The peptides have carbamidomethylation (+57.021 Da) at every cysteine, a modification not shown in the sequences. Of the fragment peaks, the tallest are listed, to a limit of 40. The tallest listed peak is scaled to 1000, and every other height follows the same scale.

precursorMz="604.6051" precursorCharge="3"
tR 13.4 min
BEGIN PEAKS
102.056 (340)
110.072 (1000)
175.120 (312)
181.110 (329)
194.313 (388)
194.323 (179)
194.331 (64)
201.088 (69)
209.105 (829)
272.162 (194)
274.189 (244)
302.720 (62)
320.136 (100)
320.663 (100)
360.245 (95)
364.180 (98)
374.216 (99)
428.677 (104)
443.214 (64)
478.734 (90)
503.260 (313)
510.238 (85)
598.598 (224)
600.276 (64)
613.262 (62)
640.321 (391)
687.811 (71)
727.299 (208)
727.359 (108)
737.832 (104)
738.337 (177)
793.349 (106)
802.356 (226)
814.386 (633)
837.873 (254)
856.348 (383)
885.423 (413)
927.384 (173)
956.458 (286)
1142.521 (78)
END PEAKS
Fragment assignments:
imm. E 102.056
imm. H 110.072
y1 175.120
a2 181.110
int. AE 201.088
b2 209.105
b3-18 320.136
y5^2 320.663
y6^2 364.180
y3 374.216
b9^2 428.677
y8^2 443.214
y9^2 478.734
y4 503.260
precursor-18^3 598.598
y12^2 600.276
b6 613.262
y5 640.321
b8 727.299
y6 727.359
y15^2 737.832
y15^2 isotope 738.337
y16-18^2 793.349
y16^2 802.356
y7 814.386
y17^2 837.873
b9 856.348
y8 885.423
b10 927.384
y9 956.458
y11 1142.521
What it could be:
1. HAETSSGGQ[+0.9840]AASSHEQAR, probability 0.99
Mods: deamidation on Q9
Calculated monoisotopic mass: 1810.7830 Da
Source protein: Filaggrin (FLG, P20930)
Protein's organism: Homo sapiens
Order taken from the database: T4-S6, Q16-A17

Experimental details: Sample organism: Homo sapiens. Sample conditions: material: saliva; clinical group: healthy; fraction: 3. Note that fragmentation was by HCD.